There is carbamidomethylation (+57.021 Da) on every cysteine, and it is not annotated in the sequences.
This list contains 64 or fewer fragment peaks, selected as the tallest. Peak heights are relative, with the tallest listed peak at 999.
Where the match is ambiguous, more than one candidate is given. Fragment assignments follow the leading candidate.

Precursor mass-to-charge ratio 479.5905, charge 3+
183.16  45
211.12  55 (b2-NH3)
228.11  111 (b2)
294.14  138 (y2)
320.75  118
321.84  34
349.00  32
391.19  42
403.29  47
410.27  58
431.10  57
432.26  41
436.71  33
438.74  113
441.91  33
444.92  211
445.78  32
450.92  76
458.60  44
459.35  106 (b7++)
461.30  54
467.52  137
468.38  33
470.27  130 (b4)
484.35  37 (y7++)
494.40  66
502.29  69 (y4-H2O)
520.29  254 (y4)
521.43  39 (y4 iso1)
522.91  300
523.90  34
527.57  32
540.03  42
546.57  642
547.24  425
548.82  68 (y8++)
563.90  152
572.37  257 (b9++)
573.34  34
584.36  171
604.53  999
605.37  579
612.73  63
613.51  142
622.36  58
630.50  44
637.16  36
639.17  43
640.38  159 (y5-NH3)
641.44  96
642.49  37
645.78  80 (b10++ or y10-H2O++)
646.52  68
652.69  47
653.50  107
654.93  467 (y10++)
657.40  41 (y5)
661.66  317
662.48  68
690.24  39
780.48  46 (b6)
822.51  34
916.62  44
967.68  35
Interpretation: KVLEFYHPEFK - 0.99
Mods: none | Chemical formula: C71H101N15O17 | Calculated monoisotopic mass: 1435.7500 Da | Precursor error: -0.2 ppm | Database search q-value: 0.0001 | Protein: UPF0473 protein NWMN_1516 (NWMN_1516, A6QHF6) | Location: 33-43 | Species: Staphylococcus aureus | Precursor neutral mass: 1435.750 Da | Stretches of unproven order: F5-Y6, P8-E9, F10-K11

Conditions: The material is from Staphylococcus aureus subsp. aureus str. Newman. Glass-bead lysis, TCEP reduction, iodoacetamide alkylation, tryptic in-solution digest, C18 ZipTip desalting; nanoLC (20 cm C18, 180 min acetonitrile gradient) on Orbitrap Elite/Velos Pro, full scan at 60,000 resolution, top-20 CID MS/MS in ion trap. Proteins were cut into peptides with trypsin. Acquired with CID fragmentation. Fragment m/z values are accurate only to about 0.5.